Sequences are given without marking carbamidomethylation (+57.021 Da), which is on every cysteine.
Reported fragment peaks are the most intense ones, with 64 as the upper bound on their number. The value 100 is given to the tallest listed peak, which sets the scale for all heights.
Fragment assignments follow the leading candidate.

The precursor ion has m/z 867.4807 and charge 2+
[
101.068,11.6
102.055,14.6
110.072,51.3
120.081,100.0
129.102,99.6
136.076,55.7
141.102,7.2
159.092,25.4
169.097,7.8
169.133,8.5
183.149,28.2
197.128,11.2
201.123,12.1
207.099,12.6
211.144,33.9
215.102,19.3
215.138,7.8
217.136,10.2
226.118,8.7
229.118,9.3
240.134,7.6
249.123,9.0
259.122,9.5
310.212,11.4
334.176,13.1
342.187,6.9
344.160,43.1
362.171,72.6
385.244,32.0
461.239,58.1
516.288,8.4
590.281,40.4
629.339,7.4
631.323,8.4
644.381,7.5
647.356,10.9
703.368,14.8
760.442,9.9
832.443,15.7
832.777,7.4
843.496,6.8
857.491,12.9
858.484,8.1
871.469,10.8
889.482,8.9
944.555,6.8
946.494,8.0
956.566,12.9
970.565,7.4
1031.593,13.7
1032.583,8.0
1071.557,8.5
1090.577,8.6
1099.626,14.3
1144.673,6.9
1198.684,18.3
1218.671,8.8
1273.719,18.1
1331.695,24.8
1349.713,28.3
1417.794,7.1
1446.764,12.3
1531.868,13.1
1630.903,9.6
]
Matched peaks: 120.08 imm F, 362.17 b3, 461.24 b4, 344.16 b3-H2O, 590.28 b5, 211.14 int PL, 385.24 y4, 1349.71 b12, 183.15 int PL-CO, 1331.70 b12-H2O, 215.10 b2, 1273.72 y12, 703.37 b6, 102.06 imm E, 1031.59 y10, 334.18 a3, 1446.76 b13, 201.12 int LS, 310.21 int PLV, 229.12 int VE, 249.12 int TF, 1218.67 b11, 1090.58 b10, 516.29 y5, 644.38 y6, 342.19 int MPL, 1144.67 y11, 944.56 y9
Best candidate: (ac)-ATFVELSTKAKMPLVG
Probability: 50%
Close rivals: (ac)-ATFVELSTKAKMPIVG (50%)
The I/L forms fit the peaks equally well.
Neutral mass: 1732.947 Da

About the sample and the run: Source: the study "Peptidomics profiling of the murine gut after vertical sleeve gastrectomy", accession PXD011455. This sample is of Mus musculus origin. Conditions of this sample: extract: 80% acetonitrile supernatant, HLB solid phase extraction, reduced and alkylated peptides. Was there a digestion step? No, the peptides were measured without protease treatment. Acquired on Q Exactive.